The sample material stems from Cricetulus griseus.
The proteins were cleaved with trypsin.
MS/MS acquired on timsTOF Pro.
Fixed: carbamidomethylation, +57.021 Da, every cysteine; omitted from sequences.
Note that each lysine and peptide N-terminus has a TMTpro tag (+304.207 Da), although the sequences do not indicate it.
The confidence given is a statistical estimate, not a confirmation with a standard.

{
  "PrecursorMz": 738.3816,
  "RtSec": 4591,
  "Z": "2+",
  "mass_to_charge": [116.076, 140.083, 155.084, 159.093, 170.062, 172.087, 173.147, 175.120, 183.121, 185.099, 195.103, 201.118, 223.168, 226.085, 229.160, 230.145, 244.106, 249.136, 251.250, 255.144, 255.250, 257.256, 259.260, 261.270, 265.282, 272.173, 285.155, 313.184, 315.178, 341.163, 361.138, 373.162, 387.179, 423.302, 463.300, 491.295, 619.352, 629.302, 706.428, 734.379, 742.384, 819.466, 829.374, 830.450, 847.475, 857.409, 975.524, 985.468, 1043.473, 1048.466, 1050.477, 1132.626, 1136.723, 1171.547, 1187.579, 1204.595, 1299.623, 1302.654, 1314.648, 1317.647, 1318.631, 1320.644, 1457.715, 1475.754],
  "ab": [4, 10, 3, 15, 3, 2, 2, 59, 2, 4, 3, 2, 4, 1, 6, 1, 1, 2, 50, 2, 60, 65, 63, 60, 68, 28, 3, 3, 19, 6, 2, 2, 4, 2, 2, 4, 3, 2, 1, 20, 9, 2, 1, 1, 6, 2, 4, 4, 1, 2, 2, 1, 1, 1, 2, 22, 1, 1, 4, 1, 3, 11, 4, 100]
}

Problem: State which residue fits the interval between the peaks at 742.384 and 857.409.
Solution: The observed gap, 115.025, agrees with the residue mass of aspartate (D), 115.027.

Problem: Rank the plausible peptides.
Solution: WQDIQNDPR
Reliability: very high
Other possibilities: none in contention

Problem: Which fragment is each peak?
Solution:
- y1, 175.120
- y2, 272.173
- y5, 629.302
- y6, 742.384
- y7, 857.409
- y8, 985.468
- b1, 491.295
- b2, 619.352
- b3, 734.379
- b4, 847.475
- b5, 975.524
- b7, 1204.595
- y2-17, 255.144
- b4-17, 830.450
- b7-17, 1187.579
- a1, 463.300
- a4, 819.466
- precursor, 1475.754
- imm(W), 159.093

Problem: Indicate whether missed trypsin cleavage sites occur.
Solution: The peptide contains none.